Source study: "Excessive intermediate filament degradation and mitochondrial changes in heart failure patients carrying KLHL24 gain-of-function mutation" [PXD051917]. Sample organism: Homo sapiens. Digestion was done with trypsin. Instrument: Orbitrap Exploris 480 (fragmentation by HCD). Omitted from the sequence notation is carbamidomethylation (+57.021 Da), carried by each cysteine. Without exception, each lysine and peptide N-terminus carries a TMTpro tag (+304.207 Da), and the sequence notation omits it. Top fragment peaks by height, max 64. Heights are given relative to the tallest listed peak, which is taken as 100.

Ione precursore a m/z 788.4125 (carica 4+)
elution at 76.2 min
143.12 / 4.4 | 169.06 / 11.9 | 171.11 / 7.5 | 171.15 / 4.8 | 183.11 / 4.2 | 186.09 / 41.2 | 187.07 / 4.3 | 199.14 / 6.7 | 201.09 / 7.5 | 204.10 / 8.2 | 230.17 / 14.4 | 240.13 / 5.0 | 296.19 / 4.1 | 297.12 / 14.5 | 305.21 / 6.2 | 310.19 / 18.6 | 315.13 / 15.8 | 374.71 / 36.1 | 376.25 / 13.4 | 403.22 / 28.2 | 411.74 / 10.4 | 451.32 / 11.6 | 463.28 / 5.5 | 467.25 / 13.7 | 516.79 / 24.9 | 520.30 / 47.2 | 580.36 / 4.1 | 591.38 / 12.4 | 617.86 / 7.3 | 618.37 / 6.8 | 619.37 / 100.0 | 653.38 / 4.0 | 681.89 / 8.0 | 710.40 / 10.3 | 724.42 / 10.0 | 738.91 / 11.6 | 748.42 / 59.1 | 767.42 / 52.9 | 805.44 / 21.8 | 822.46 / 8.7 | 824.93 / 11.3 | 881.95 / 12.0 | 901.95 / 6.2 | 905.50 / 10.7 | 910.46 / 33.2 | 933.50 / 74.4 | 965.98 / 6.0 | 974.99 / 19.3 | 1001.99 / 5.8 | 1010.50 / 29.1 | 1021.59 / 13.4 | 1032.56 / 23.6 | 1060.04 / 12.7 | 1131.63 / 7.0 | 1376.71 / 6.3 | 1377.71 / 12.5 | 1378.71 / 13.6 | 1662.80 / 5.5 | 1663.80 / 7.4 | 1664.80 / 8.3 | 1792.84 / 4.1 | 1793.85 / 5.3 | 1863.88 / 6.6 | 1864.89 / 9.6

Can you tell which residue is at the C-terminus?
Lysine [K].

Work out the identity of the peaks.
143.12 (VA-CO internal); 169.06 (EG-H2O internal); 171.11 (VA internal); 171.15 (VV-CO internal); 186.09 (GQ internal); 187.07 (EG internal); 199.14 (VV internal); 201.09 (AE internal); 297.12 (EGQ-H2O internal); 305.21 (tag ion); 315.13 (EGQ internal); 376.25 (b_1); 451.32 (y_1); 463.28 (b_2); 520.30 (b_3); 580.36 (y_2); 591.38 (a_4); 617.86 (y_9^2); 619.37 (b_4); 653.38 (y_10^2); 681.89 (y_11^2); 710.40 (y_12^2); 724.42 (y_4); 738.91 (y_13^2); 748.42 (b_5); 767.42 (y_14^2); 805.44 (b_6); 824.93 (y_15^2); 881.95 (y_16^2); 901.95 (y_17-NH3^2); 905.50 (a_7); 910.46 (y_17^2); 933.50 (b_7); 965.98 (y_18-H2O^2); 974.99 (y_18^2); 1001.99 (y_19-NH3^2); 1010.50 (y_19^2); 1021.59 (y_7); 1032.56 (b_8); 1060.04 (y_20^2); 1131.63 (b_9)

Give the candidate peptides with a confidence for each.
ASGVEGQVVAEGNDGGGGAGRPSLGSEK [0.99]